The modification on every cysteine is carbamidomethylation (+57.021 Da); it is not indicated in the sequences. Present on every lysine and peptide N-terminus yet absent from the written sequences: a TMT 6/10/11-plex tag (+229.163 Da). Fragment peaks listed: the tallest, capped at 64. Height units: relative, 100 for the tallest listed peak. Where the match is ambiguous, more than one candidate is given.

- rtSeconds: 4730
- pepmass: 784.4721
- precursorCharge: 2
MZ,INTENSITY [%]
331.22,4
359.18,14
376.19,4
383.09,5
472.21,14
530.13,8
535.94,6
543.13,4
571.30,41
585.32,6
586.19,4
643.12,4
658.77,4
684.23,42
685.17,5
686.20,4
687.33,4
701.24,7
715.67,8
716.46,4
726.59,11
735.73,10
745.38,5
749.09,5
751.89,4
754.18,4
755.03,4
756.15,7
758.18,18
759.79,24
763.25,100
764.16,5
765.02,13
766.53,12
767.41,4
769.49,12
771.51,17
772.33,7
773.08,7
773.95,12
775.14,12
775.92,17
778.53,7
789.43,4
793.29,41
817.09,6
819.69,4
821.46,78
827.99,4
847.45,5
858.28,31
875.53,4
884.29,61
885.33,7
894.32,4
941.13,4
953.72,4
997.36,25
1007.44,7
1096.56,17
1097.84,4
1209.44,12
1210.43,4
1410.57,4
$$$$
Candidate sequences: {"ELVIPLIQNGSR": "very strong"}
Mods: only the fixed ones; Formula: C67[13C]4H123N18[15N]O20; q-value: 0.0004; Protein match: G-patch domain and KOW motifs-containing protein (Gpkow, Q56A08); Residues the ladder does not order: P5-L6, Q8-R12
Peaks accounted for:
| m/z | ion |
|---|---|
| 331.22 | a1 |
| 359.18 | b1 |
| 472.21 | b2 |
| 571.30 | b3 |
| 684.23 | b4 |
| 685.17 | b4 iso1 |
| 763.25 | b5-H2O |
| 764.16 | b5-H2O iso1 |
| 884.29 | y8 |
| 885.33 | y8 iso1 |
| 894.32 | b6 |
| 997.36 | y9 |
| 1007.44 | b7 |
| 1096.56 | y10 |
| 1209.44 | y11 |
| 1210.43 | y11 iso1 |

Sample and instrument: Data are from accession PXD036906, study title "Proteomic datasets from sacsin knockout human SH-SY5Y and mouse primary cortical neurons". The sample was sourced from Mus musculus. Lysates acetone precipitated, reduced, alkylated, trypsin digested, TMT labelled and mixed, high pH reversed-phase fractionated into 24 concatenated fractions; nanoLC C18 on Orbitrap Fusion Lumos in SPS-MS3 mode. The proteins had been digested by trypsin. Fragmentation was done with CID. Fragment m/z values are accurate only to about 0.5.